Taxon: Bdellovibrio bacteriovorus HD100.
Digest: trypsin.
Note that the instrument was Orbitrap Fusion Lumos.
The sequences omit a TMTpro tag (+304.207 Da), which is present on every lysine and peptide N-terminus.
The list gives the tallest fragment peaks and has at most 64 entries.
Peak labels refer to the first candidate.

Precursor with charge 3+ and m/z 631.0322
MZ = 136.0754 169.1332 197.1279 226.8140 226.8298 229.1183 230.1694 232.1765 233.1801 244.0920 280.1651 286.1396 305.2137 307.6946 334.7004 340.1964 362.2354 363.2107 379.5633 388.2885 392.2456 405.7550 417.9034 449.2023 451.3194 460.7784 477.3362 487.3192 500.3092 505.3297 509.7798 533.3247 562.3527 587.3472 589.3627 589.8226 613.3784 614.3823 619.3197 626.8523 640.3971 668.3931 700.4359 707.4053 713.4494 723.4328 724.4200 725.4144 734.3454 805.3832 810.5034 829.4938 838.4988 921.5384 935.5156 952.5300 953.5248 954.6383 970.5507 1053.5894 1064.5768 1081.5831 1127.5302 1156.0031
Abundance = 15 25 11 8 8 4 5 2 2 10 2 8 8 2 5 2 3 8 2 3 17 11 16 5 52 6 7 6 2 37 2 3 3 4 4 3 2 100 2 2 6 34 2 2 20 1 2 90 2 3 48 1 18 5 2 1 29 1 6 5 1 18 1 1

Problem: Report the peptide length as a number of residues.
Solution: 11 amino acid residues.

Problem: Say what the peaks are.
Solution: 136.0754 immonium Y, 169.1332 PV-CO internal, 197.1279 PV internal, 229.1183 LD internal, 244.0920 DQ internal, 286.1396 GLD internal, 305.2137 cleaved tag, 307.6946 y2++, 392.2456 b1, 405.7550 y4++, 449.2023 YGLD internal, 451.3194 y1, 477.3362 a2, 487.3192 b2-H2O, 505.3297 b2, 614.3823 y2, 640.3971 a3, 668.3931 b3, 707.4053 b4-H2O, 713.4494 y3, 725.4144 b4, 810.5034 y4, 838.4988 b5, 921.5384 y5-NH3, 935.5156 b6-H2O, 953.5248 b6, 1053.5894 y6, 1081.5831 b7

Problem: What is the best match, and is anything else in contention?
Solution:
1. SLYGLDQPVYK (secure)

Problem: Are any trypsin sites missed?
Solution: Missed cleavages: none.

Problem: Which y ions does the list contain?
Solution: y1, y2, y3, y4 and y6.

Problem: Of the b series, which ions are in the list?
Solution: b1, b2, b3, b4, b5, b6 and b7.

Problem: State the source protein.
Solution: Dipeptide transport system permease protein DppB (appB, Q6ML30), residues 55 to 65.